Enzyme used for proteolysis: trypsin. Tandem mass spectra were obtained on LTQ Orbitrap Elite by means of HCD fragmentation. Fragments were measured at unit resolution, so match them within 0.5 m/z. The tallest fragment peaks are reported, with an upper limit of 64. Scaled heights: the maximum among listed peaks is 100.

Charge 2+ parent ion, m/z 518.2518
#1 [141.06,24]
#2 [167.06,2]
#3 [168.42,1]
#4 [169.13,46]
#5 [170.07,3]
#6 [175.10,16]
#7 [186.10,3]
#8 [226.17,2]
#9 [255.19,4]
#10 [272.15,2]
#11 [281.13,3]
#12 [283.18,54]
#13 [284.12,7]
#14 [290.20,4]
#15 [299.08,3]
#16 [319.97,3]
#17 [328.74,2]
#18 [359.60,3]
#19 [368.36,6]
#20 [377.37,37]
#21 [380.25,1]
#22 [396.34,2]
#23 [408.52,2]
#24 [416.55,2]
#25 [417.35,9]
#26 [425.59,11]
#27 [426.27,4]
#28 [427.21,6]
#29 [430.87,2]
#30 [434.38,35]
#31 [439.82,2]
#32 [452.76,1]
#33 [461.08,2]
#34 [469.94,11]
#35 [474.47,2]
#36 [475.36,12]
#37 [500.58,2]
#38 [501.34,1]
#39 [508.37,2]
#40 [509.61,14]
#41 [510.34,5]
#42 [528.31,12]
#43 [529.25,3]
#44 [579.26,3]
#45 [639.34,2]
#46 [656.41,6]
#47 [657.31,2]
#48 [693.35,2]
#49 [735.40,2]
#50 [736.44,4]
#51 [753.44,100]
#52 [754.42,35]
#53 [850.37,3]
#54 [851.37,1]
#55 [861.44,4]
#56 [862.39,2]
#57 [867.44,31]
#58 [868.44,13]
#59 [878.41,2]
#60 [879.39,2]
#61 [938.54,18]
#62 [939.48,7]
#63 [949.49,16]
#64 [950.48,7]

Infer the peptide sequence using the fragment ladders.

The precursor sits at m/z 518.2518 with charge 2+, so the neutral mass is 1034.489 Da.

Stepping through the y ions from the C-terminus, beginning from water plus a proton (19.018):
y1 175.10: +156.08 = R
y2 290.20: +115.10 = D
y3 427.21: +137.01 = H
y4 528.31: +101.10 = T
y5 656.41: +128.10 = K/Q
y6 753.44: +97.03 = P
y7 867.44: +114.00 = N
y8 938.54: +71.10 = A
Step from the final y ion to the whole peptide (MH+): 96.96 = P

b series, N-terminal residue first, counted from a proton (1.007):
b2 169.13: +168.12 = maybe A + P; order not shown
b3 283.18: +114.05 = N
b4 380.25: +97.07 = P
b5 508.37: +128.12 = K/Q
b? 861.44: +353.07 = a gap, left open
What remains between the final b ion and the whole peptide (MH+, less water)? 156.05 = R

The matched peptide reads PANPQTHDR and has a calculated mass of 1034.489 Da. The ladders do not distinguish K from Q.

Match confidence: high
Peak labels: a2+ (141.06), b2+ (169.13), y1+ (175.10), a3+ (255.19), b3+ (283.18), y2+ (290.20), y6++ (377.37), b4+ (380.25), y3+ (427.21), y7++ (434.38), y8++ (469.94), b5+ (508.37), p-H2O++ (509.61), y4-H2O+ (510.34), y4+ (528.31), y4+ 13C (529.25), y5+ (656.41), y5+ 13C (657.31), y6-H2O+ (735.40), y6-NH3+ (736.44), y6+ (753.44), y6+ 13C (754.42), y7-NH3+ (850.37), y7-NH3+ 13C (851.37), b8+ (861.44), b8+ 13C (862.39), y7+ (867.44), y7+ 13C (868.44), y8+ (938.54), y8+ 13C (939.48)